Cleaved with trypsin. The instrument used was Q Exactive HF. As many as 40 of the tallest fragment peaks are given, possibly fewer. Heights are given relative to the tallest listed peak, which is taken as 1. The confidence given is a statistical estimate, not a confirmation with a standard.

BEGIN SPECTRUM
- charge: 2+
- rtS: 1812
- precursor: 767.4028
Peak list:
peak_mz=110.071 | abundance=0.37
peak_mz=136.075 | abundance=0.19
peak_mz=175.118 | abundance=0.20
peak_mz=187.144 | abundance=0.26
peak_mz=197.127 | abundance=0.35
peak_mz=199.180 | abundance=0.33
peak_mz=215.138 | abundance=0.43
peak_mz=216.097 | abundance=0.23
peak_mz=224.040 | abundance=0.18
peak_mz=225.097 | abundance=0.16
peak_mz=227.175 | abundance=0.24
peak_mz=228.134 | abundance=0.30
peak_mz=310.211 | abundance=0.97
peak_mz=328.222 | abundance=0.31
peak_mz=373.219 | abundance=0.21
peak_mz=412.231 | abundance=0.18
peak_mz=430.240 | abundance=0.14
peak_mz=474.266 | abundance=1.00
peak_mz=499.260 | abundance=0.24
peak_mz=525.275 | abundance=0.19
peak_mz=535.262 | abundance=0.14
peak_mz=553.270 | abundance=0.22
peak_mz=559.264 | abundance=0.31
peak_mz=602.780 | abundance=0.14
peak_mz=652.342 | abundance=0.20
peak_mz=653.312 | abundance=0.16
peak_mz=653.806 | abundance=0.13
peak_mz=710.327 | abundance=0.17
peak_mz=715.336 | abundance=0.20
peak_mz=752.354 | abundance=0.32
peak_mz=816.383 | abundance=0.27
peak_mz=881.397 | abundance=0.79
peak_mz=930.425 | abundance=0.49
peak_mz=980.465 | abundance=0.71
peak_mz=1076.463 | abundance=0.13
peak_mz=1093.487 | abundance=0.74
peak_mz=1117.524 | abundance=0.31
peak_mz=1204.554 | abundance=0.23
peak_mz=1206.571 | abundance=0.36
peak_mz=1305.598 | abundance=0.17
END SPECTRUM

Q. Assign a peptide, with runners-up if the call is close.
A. LTLLYNTSESHQK
Chance of being right: 99%
Alternatives: none

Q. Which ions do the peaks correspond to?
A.
immonium H: 110.071
immonium Y: 136.075
a2: 187.144
b2-H2O: 197.127
internal-LL-CO: 199.180
b2: 215.138
internal-NT: 216.097
internal-SH: 225.097
internal-LL: 227.175
b3-H2O: 310.211
b3: 328.222
y3: 412.231
y4: 499.260
y6: 715.336
y7: 816.383
y8: 930.425
y9-NH3: 1076.463
y9: 1093.487
y10: 1206.571

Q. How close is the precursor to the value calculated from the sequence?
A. The calculated m/z comes out at 767.3990, for an error of +4.9 ppm.

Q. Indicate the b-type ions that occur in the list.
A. b2 and b3.

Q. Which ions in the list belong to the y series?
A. y3, y4, y6, y7, y8, y9 and y10.

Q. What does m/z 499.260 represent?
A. m/z 499.260 = y4; the last 4 residues (SHQK), charge 1+.